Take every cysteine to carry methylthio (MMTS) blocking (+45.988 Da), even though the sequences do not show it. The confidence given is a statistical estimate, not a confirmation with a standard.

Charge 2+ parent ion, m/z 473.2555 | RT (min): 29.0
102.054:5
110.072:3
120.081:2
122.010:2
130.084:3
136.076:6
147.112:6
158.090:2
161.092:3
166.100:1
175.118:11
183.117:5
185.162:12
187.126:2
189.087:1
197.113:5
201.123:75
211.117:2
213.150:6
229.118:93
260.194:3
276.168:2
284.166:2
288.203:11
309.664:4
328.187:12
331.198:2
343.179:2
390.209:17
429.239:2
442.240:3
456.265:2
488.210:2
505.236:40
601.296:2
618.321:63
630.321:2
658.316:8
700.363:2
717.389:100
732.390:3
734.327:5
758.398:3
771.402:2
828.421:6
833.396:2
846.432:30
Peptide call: VEVIDNTR (0.50); alternatively VEVLDNTR (0.50)
Measured neutral mass: 944.496 Da
Fragment assignments, assuming the first: {"717.389": "y_6", "229.118": "b_2", "201.123": "a_2", "618.321": "y_5", "505.236": "y_4", "846.432": "y_7", "390.209": "y_3", "328.187": "b_3", "175.118": "y_1", "828.421": "y_7-H2O", "102.054": "E immonium", "309.664": "y_5^2", "158.090": "y_1-NH3", "488.210": "y_4-NH3", "276.168": "y_2", "700.363": "y_6-NH3", "601.296": "y_5-NH3"}

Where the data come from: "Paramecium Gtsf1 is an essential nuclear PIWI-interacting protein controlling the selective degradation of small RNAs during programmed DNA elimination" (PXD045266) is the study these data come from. Organism: Paramecium triaurelia. Sample conditions: strain: 51; material: whole cells; time: about 1.5 h before onset of autogamy; extract: anti-FLAG immunoprecipitation. Digested with trypsin. Instrument for these spectra: LTQ Orbitrap Elite.